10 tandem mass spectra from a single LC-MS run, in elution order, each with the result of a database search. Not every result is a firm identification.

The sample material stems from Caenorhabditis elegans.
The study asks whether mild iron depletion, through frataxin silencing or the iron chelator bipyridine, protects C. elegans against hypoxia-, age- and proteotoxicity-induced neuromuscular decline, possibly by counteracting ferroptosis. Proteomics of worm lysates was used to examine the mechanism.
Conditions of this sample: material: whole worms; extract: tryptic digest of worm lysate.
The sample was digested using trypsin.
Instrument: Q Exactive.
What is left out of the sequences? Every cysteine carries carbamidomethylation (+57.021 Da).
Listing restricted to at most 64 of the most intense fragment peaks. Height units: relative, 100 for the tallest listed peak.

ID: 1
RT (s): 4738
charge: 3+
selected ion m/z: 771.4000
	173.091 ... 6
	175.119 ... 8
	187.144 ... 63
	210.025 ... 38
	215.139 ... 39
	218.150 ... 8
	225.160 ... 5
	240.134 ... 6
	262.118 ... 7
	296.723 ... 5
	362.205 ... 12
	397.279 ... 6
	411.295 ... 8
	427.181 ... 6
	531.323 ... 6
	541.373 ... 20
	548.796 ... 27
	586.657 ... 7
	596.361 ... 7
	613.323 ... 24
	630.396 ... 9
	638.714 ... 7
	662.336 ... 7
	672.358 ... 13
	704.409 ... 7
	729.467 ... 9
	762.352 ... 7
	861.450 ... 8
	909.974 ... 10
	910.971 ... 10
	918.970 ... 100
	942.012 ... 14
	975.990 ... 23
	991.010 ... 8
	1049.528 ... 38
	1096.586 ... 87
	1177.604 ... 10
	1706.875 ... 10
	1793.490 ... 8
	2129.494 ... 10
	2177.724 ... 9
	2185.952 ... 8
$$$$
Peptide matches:
  TLFNPGCDHAGIATQVVVEKR - 0.90
PTMs: only the fixed ones
Chemical formula: C100H162N30O31S
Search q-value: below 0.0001
Order not shown by the fragments: T1-L2, P5-D8, H9-Q15, V18-K20
Fragment matches: y17++ (918.970); a2+ (187.144); b2+ (215.139); y19++ (1049.528); y18++ (975.990); b3+ (362.205); y17-H2O++ (909.974); y5+ (630.396); y6+ (729.467); y1+ (175.119); y16-H2O++ (861.450); y13++ (704.409); internal FN (262.118); y4+ (531.323); internal AT (173.091)

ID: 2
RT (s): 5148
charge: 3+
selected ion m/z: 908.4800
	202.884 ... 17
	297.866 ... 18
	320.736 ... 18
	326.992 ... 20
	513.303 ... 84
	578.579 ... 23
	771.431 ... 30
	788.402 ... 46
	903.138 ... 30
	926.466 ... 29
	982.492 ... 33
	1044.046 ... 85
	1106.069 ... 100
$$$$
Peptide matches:
  KLGVDPSLVNPHGGAVSIGHPIGMSGAR - 0.60
Fragment matches: y23++ (1106.069); b5+ (513.303); y8+ (788.402); y10+ (982.492); b16++ (771.431)

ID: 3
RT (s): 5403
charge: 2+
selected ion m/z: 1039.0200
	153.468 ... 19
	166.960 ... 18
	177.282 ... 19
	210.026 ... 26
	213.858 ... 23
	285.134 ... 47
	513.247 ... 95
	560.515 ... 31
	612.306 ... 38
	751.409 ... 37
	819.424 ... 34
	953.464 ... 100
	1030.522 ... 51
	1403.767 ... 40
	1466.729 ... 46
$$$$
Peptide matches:
  HFIDVGAGVIDSDYRGEVK - 0.90
PTMs: none
Chemical formula: C92H141N25O30
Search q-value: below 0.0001
Order not shown by the fragments: H1-F2, I3-D4, G6-D11, S12-D13, Y14-K19
Fragment matches: y8+ (953.464); b4+ (513.247); b2+ (285.134); b5+ (612.306); y6+ (751.409)

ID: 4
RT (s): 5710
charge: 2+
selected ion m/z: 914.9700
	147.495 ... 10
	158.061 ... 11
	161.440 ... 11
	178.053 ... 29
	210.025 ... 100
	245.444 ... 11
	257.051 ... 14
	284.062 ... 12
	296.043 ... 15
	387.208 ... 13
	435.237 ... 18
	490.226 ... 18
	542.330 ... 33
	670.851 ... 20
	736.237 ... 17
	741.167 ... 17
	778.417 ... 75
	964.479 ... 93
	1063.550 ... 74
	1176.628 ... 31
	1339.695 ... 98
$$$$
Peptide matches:
  GEFGVYLVADGTGKPYR - 0.90
PTMs: none
Chemical formula: C84H125N21O25
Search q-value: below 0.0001
Order not shown by the fragments: G1-V5, A9-D10, G11-K14, P15-R17
Fragment matches: y12+ (1339.695); y9+ (964.479); y7+ (778.417); y10+ (1063.550); y11+ (1176.628); b5+ (490.226); y3+ (435.237)

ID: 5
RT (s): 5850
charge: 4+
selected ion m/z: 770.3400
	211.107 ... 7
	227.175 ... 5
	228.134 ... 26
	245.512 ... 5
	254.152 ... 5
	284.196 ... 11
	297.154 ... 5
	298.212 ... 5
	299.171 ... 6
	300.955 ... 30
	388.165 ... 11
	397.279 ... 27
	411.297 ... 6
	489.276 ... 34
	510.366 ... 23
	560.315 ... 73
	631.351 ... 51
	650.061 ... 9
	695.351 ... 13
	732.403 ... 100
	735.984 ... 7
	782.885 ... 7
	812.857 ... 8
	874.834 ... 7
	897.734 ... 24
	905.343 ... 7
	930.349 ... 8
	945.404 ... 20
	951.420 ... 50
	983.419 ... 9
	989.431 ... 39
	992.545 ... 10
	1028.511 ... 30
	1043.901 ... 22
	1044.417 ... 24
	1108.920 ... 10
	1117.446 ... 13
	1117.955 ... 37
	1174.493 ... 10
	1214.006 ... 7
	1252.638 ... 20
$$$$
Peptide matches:
  LNCVDFEKDDDSNHHMEFITAASNLR - 0.90
PTMs: only the fixed ones
Chemical formula: C129H196N38O46S2
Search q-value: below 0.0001
Order not shown by the fragments: L1-N2, V4-H14, M16-E17, S23-R26
Fragment matches: y7+ (732.403); y5+ (560.315); y6+ (631.351); b8-NH3+ (989.431); y4+ (489.276); b2+ (228.134); y23+++ (897.734); b17++ (1043.901); y11+ (1252.638); y12++ (695.351); b18++ (1117.446); b3+ (388.165); y9+ (992.545); b18-NH3++ (1108.920); b2-NH3+ (211.107); b15-NH3++ (905.343)

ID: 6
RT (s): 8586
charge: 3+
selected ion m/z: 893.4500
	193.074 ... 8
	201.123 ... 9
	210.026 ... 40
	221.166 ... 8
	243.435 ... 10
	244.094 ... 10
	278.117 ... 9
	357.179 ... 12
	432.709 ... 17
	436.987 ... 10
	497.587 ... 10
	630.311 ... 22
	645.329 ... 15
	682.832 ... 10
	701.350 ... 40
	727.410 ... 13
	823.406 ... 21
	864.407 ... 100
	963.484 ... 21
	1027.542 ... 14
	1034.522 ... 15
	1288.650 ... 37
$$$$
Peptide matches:
  YNQLLRIEEELGADAVYAGHNFR - 0.90
PTMs: none
Chemical formula: C119H180N34O37
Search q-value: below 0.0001
Order not shown by the fragments: Y1-N2, Q3-E10, L11-D14, G19-R23
Fragment matches: y7+ (864.407); y6+ (701.350); b10+ (1288.650); y5+ (630.311); y8+ (963.484); y7++ (432.709); y9+ (1034.522); internal LGAD (357.179); internal GAD (244.094); b2+ (278.117)

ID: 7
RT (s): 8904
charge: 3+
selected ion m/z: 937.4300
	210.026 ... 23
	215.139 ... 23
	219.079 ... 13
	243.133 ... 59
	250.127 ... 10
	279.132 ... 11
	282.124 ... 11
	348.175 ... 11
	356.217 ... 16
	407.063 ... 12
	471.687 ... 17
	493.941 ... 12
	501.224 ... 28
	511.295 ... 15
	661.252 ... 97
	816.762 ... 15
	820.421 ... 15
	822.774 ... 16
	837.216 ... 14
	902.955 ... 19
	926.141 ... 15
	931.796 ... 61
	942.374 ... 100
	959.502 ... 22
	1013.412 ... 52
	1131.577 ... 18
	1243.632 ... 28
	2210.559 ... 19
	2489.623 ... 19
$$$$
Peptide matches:
  ELIMDADKDVLIEFYAPWCGHCK - 0.60
Fragment matches: y5+ (661.252); b2+ (243.133); y4+ (501.224); b11+ (1243.632); a2+ (215.139); b3+ (356.217)

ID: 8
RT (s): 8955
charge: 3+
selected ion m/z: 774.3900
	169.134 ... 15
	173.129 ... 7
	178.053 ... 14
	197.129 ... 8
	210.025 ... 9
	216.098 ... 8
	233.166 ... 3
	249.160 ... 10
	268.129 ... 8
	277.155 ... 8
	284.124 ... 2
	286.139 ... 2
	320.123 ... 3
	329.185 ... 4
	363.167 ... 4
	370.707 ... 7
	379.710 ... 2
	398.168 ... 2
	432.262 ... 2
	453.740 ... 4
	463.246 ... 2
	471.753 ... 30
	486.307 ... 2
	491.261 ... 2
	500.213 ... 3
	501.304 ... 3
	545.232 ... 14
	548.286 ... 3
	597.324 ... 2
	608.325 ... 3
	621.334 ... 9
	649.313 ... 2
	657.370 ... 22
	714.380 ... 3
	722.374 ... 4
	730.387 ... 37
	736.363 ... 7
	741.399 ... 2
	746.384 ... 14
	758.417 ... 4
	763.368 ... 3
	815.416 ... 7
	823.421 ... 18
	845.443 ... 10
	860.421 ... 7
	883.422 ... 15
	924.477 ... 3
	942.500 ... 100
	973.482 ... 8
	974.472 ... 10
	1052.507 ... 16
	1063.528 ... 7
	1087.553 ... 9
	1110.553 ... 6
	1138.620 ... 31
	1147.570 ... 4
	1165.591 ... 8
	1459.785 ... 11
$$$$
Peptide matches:
  EATNFLWPFKLNNPTGGWTK - 0.90
PTMs: none
Chemical formula: C110H157N27O29
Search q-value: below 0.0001
Order not shown by the fragments: E1-L6, P8-F9, P14-T15, G17-K20
Fragment matches: y13++ (730.387); y14++ (823.421); y7+ (746.384); b5-H2O+ (545.232); y13+ (1459.785); y9+ (974.472); y10+ (1087.553); internal TGG (216.098); y8+ (860.421); b12-H2O++ (722.374); internal TNF (363.167); y11++ (608.325); y5+ (548.286); b4-H2O+ (398.168); b3-H2O+ (284.124); internal PFKL (486.307); y4+ (491.261)

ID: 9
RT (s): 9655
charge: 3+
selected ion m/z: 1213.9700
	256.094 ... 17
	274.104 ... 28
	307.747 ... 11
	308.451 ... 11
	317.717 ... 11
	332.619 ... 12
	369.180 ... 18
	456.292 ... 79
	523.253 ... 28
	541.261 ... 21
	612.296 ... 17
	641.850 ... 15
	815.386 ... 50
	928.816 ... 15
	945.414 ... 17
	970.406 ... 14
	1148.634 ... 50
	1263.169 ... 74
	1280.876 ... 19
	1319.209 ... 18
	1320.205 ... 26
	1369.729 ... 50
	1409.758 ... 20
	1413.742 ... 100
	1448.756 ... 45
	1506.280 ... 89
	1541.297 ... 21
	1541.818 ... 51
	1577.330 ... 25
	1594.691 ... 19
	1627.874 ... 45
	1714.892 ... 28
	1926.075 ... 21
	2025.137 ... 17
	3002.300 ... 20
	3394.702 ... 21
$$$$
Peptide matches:
  DGTITAANASTLNDGAAAVIVASQEAVSEQSLKPLAR - 0.90
PTMs: none
Chemical formula: C153H259N45O57
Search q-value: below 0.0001
Order not shown by the fragments: D1-T3, I4-A6, A7-N8, L12-A18, I20-K33, P34-L35, A36-R37
Fragment matches: y4+ (456.292); y27++ (1369.729); b9+ (815.386); y29++ (1448.756); b3+ (274.104); b35+ (3394.702); y31++ (1541.297); y18+ (1926.075); b6-H2O+ (541.261); y13-H2O+ (1409.758); y26++ (1319.209); b4-H2O+ (369.180); y19+ (2025.137); b3-H2O+ (256.094); b7-H2O+ (612.296)

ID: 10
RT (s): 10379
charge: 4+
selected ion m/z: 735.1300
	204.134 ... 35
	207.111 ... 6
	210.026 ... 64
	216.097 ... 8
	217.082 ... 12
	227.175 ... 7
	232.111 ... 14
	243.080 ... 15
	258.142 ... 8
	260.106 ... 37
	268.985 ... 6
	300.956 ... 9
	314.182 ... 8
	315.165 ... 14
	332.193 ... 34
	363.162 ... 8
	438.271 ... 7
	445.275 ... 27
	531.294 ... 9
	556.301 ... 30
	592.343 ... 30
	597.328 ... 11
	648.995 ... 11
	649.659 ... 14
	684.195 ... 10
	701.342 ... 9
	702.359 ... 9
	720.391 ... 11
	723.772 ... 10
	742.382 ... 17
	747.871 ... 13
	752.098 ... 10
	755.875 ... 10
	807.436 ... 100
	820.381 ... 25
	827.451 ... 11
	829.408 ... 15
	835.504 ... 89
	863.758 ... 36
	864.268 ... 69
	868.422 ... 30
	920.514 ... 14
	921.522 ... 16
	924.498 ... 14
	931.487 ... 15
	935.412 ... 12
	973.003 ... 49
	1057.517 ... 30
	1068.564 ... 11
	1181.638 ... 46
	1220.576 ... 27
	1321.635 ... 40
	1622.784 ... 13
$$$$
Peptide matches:
  LPKEEIVDTNGAGDAFVGGFLSQFIQGK - 0.90
PTMs: none
Chemical formula: C133H205N33O42
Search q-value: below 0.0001
Order not shown by the fragments: L1-E5, I6-D8, T9-A15, G18-F20, G27-K28
Fragment matches: y7+ (807.436); y11+ (1181.638); y2+ (204.134); y3+ (332.193); y5+ (592.343); b21-NH3++ (1057.517); y4+ (445.275); y8+ iso1 (921.522); b16++ (829.408); b8+ (924.498); y8+ (920.514); y3-NH3+ (315.165); b5+ (597.328); y6+ (720.391); b15++ (755.875); y3-H2O+ (314.182)